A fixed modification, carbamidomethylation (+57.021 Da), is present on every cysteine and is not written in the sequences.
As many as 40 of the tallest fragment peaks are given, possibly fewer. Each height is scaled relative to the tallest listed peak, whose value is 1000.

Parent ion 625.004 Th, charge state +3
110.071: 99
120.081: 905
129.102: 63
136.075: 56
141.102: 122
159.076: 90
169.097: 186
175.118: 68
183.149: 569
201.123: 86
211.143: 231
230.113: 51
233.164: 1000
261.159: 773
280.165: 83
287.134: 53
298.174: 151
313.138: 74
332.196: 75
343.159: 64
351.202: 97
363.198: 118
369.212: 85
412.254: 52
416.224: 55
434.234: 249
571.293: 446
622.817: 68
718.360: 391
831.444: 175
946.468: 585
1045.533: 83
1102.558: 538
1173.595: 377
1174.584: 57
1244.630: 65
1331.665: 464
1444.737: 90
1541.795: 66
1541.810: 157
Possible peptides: {"FLAPLSAAGVDIFHASTR": "confident, 99%"}
Modified residues: none
Intensity explained: 95%
Cleavages seen: 15 of 17
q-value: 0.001
Measured neutral mass: 1871.990 Da
Order taken from the database: F1-L2, S16-T17
Interpreted peaks:
ion	m/z
H immonium	110.07
F immonium	120.08
internal AP-CO	141.10
internal SA	159.08
internal AP	169.10
y1	175.12
internal PL-CO	183.15
internal LS	201.12
internal PL	211.14
internal SAA	230.11
a2	233.16
b2	261.16
internal PLS-H2O	280.17
internal SAAG	287.13
internal PLS	298.17
b3	332.20
internal AGVD	343.16
y3	363.20
internal APLS	369.21
y7 2+	416.22
y4	434.23
y5	571.29
y12 2+	622.82
y6	718.36
y7	831.44
y8	946.47
y9	1045.53
y10	1102.56
y11	1173.60
y12	1244.63
y13	1331.67
y14	1444.74
y15	1541.81

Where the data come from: Enzyme: trypsin. Instrument used: Q Exactive. Fragments with a clear isotope pattern were recalculated as singly charged ions.